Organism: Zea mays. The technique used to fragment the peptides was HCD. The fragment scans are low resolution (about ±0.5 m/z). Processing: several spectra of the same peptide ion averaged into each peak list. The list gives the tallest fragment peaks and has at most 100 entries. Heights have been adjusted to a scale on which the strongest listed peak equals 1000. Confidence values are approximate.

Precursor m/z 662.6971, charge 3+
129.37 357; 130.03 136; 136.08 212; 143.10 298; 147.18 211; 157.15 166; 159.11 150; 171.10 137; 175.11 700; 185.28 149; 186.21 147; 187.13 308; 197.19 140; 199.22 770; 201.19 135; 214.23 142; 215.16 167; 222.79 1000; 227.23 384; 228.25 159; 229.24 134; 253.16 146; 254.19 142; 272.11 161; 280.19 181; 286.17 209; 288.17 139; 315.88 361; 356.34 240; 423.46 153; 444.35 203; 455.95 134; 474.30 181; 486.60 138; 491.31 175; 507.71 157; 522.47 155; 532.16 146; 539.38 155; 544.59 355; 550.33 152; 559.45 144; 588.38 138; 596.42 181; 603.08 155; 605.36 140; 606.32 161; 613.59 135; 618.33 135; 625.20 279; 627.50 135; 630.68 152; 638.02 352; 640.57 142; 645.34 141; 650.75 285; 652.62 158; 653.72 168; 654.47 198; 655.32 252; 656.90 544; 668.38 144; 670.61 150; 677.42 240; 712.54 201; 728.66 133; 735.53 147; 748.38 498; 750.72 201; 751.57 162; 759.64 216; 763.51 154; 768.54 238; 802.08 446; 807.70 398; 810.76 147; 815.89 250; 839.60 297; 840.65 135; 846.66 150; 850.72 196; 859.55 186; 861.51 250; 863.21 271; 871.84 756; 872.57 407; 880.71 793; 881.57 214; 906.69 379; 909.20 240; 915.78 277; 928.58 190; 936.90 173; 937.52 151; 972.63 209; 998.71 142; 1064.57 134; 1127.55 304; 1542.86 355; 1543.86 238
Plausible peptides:
1) LLELSRPYPASEADIRR (99%)
Share of listed intensity explained: 36%
Bonds covered: 10 of 16
Annotation: y_1 175.11; y_3 444.35; y_3(2+) 222.79; y_4 559.45; y_5(2+) 315.88; y_7 846.66; y_9(2+) 507.71; y_11(2+) 638.02; y_14(2+) 815.89; y_14(3+) 544.59; y_15(2+) 880.71; y_16(2+) 936.90; y_16(3+) 625.20; b_2 227.23; b_3 356.34; b_6 712.54; b_8 972.63; b_14 1542.86; b_16(2+) 906.69; a_2 199.22; y_13(2+) or y_6 759.64; parent-18(3+) 656.90; Imm-Y 136.08; b_14+i 1543.86